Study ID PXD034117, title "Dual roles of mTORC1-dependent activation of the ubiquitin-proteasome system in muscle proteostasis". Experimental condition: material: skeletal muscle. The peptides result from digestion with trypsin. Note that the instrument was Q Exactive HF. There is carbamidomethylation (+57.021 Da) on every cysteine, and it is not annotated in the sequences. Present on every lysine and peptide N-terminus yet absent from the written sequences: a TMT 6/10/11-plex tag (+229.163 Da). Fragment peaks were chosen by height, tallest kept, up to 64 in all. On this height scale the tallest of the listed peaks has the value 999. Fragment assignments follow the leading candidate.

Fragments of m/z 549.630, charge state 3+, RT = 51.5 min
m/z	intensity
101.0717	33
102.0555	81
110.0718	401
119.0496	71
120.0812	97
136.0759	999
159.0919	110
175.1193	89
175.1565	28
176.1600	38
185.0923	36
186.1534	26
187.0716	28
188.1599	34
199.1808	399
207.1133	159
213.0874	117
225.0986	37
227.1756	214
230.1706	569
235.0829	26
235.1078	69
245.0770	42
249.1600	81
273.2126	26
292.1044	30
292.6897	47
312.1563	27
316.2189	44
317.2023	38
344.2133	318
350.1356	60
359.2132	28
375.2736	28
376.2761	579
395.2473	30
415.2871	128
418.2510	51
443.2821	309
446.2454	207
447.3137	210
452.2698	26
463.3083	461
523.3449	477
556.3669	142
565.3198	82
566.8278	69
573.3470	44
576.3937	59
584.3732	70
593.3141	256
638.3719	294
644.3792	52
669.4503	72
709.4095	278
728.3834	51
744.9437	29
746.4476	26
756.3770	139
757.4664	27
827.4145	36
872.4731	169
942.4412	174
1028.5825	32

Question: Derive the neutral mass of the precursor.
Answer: It comes to 1645.868 Da, via (m/z − 1.00728) × 3.

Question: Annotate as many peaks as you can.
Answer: 376.2761: y(1) | 463.3083: y(2) | 576.3937: y(3) | 317.2023: b(1) | 446.2454: b(2) | 593.3141: b(3) | 756.3770: b(4) | 827.4145: b(5) | 942.4412: b(6) | 344.2133: y(4)-H2O 2+ | 418.2510: a(2) | 565.3198: a(3) | 728.3834: a(4) | 350.1356: YAD internal | 102.0555: imm. E | 120.0812: imm. F | 136.0759: imm. Y | 230.1706: tag ion

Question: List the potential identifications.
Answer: SEFYADEISK, near certain, 99%

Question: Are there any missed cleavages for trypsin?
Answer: No, none.

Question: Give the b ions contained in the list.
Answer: b1, b2, b3, b4, b5 and b6.